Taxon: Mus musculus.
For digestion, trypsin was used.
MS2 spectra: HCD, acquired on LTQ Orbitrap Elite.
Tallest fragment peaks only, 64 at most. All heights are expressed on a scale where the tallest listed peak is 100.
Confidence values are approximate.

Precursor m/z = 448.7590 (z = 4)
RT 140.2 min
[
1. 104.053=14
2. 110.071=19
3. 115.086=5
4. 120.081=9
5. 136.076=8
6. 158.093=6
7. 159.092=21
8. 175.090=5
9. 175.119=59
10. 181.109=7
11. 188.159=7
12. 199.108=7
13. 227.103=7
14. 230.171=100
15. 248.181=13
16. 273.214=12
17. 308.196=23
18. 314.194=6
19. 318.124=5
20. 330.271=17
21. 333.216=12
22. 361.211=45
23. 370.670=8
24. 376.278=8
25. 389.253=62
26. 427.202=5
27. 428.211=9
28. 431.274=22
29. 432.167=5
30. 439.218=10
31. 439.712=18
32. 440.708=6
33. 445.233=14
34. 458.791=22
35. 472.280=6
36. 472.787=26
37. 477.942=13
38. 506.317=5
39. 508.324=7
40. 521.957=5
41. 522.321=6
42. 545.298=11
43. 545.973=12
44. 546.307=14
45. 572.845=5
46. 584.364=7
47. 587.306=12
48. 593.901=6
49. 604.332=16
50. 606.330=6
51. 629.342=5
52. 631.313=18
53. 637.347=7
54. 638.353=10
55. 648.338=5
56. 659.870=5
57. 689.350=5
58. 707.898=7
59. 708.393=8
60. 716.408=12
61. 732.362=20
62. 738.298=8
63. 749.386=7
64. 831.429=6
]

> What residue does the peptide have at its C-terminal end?
Residue: arginine (R).

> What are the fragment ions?
imm. M = 104.053, y1-NH3 = 158.093, imm. W = 159.092, y1 = 175.119, tag ion = 230.171, y2-NH3 = 314.194, a1 = 333.216, b1 = 361.211, y3-NH3 = 445.233, b4^2 = 472.787, y9^3 = 477.942, b5^2 = 522.321, b6^2 = 572.845, int(PEK(tmt)) = 584.364, b3 = 587.306, y4-NH3 = 631.313, y4 = 648.338, y9-NH3^2 = 707.898, y9-NH3^2 isotope = 708.393, y9^2 = 716.408, y5-NH3 = 732.362, y5 = 749.386, y6-NH3 = 831.429

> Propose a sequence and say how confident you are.
(tmt)-MPEK(tmt)VTWMRR
P(correct): 99%